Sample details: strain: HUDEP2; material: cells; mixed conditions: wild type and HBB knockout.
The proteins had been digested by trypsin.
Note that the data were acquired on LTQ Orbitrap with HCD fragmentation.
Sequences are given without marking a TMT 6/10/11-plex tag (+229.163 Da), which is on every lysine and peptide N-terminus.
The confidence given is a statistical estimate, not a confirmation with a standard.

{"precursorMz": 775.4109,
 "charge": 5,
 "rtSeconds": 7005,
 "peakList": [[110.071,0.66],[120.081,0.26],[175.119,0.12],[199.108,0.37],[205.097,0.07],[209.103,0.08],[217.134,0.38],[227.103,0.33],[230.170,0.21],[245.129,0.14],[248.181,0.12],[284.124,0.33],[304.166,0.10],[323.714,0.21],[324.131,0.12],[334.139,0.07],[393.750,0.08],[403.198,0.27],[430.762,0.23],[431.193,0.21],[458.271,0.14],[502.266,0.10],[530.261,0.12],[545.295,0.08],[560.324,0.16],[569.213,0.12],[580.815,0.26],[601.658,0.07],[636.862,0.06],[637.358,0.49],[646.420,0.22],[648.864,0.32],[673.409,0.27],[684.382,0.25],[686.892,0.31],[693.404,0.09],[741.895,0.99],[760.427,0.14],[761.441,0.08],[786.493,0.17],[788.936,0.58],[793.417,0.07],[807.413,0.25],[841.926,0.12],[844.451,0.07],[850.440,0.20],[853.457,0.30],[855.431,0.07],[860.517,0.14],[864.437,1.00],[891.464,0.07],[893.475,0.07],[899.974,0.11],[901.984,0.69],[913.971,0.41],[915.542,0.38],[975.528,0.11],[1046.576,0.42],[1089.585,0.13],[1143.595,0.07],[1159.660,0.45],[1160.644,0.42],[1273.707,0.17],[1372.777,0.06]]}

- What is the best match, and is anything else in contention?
  TTQLIEMLHADMNVPFPEGFVIANDVDNKR (confident, 99%)

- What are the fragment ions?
  y_1 +R = 175.119; y_3 +NK = 646.420; y_3++ = 323.714; y_4 +D = 761.441; y_5 +V = 860.517; y_5++ = 430.762; y_7 +ND = 1089.585; y_7++ = 545.295; y_8++ +A = 580.815; y_9 +I = 1273.707; y_9++ = 637.358; y_10 +V = 1372.777; y_10++ = 686.892; y_11++ +F = 760.427; y_12++ +G = 788.936; y_13++ +E = 853.457; y_14++ +P = 901.984; y_14+++ = 601.658; b_3 +TTQ = 560.324; b_4 +L = 673.409; b_5 +I = 786.493; b_6 +E = 915.542; b_7 +M = 1046.576; b_8 +L = 1159.660; b_9++ +H = 648.864; b_10++ +A = 684.382; b_11++ +D = 741.895; b_12++ +M = 807.413; b_13++ +N = 864.437; b_14++ +V = 913.971; y_8-NH3 = 1143.595; y_13-H2O++ = 844.451; y_14-NH3++ = 893.475; b_13-H2O++ = 855.431; int(PE-CO) = 199.108; int(GF) = 205.097; int(HA) = 209.103; int(PF-CO) = 217.134; int(PE) = 227.103; int(PF) = 245.129; int(PEG) = 284.124; int(GFV) = 304.166; int(HAD) = 324.131; int(EGF) = 334.139; int(FPEG) = 431.193; int(PEGFV) = 530.261; imm. H = 110.071; imm. F = 120.081; tag ion = 230.170

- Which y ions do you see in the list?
  y1, y3, y4, y5, y7, y8, y9, y10, y11, y12, y13 and y14.

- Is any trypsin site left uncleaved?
  After K29; 1 in total.

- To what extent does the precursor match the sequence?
  The calculated m/z equals 775.4074; accordingly, the error equals +4.5 ppm.

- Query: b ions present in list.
  b3, b4, b5, b6, b7, b8, b9, b10, b11, b12, b13 and b14.